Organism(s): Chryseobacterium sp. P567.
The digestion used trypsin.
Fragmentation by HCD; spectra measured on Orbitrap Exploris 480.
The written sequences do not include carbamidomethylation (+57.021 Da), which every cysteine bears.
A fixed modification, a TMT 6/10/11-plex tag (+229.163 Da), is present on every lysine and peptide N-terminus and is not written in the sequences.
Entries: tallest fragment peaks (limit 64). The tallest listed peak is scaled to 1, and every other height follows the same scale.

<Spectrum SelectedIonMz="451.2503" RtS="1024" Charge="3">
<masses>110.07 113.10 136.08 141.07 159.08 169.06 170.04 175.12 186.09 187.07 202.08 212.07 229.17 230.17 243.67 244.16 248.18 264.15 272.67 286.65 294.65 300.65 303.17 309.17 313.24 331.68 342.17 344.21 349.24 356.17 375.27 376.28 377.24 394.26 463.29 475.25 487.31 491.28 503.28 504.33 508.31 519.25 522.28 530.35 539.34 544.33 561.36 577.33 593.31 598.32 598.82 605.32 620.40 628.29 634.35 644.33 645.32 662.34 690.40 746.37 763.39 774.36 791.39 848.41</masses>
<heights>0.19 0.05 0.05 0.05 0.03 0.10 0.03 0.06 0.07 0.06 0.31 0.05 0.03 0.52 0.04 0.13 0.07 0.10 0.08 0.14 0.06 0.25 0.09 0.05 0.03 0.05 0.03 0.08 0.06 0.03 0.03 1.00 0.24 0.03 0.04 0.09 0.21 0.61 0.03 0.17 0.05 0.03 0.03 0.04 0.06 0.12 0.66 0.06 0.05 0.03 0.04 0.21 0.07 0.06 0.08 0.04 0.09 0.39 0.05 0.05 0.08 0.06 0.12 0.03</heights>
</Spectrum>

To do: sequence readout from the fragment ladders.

Precursor m/z 451.2503 at 3+ works out to 1350.729 Da neutral mass.

y ladder (C-terminus first), start = water + proton (19.018):
y1 376.28: +357.26 = K(+229.16)
y2 504.33: +128.05 = Q
y3 561.36: +57.03 = G
y4 690.40: +129.04 = E
The whole peptide (MH+) lies 661.34 above the last y ion, matching a gap, left open

Beginning at a proton (1.007), read the b ions from the N-terminus:
b1 377.24: +376.23 = F with the terminal +229.16
b2 491.28: +114.04 = N
b3 605.32: +114.04 = N
b4 662.34: +57.02 = G
b5 791.39: +129.05 = E
b6 848.41: +57.02 = G
Difference between MH+ less water and the last b ion: 485.32 = maybe K(+229.16) + Q; order not shown

The sequence assigned to this spectrum is FNNGEGQK, and its computed mass is 1350.730 Da.

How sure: 99%
Peak identities: y1 = 376.28; y2 = 504.33; y3 = 561.36; y4 = 690.40; b1 = 377.24; b2 = 491.28; b3 = 605.32; b4 = 662.34; b5 = 791.39; b6 = 848.41; y2-NH3 = 487.31; y2-NH3(2+) = 244.16; y3-NH3 = 544.33; y3-NH3(2+) = 272.67; b4-H2O = 644.33; b4-NH3 = 645.32; b5-NH3 = 774.36; a1 = 349.24; a2 = 463.29; a3 = 577.33; a4 = 634.35; a5 = 763.39; internal-GE-CO = 159.08; internal-GE-H2O = 169.06; internal-GQ = 186.09; internal-GE = 187.07; intact tag = 230.17